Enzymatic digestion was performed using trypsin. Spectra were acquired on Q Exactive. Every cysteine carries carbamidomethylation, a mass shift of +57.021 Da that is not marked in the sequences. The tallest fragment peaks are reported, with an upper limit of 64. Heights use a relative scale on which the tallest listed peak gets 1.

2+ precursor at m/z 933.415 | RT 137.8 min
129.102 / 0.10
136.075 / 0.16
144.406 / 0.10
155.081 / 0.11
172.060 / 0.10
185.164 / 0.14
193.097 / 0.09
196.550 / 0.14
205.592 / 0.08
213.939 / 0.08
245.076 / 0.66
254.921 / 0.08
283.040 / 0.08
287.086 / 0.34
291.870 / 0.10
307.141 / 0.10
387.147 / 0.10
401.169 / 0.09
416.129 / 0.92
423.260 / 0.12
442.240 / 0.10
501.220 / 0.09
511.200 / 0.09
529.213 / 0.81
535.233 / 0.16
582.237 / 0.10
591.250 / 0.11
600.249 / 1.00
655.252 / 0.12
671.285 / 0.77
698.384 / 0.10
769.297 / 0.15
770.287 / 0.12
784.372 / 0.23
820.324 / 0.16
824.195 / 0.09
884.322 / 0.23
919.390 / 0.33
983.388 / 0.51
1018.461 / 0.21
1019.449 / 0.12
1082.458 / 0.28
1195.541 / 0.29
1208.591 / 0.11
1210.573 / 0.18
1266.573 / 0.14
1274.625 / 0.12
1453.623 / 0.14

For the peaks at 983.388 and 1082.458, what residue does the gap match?
Observed 99.070, residue mass 99.068, matched to valine (V).

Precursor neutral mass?
1864.815 Da, the result of (m/z minus 1.00728) times 2.

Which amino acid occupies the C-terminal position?
Lysine, symbol K.

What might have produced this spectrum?
(ac)-EDEIAALVVDNGSGM(ox)CK
Certainty: 99%

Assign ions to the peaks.
129.102 [y1-H2O+]; 172.060 [b1+]; 245.076 [internal DE]; 287.086 [b2+]; 307.141 [y2+]; 416.129 [b3+]; 501.220 [a4+]; 511.200 [y4+]; 529.213 [b4+]; 582.237 [b5-H2O+]; 591.250 [y6-CH4SO+]; 600.249 [b5+]; 655.252 [y6+]; 671.285 [b6+]; 769.297 [y7+]; 784.372 [b7+]; 820.324 [y8-CH4SO+]; 884.322 [y8+]; 919.390 [y9-CH4SO+]; 983.388 [y9+]; 1018.461 [y10-CH4SO+]; 1082.458 [y10+]; 1195.541 [y11+]; 1266.573 [y12+]

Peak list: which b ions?
b1, b2, b3, b4, b5, b6 and b7.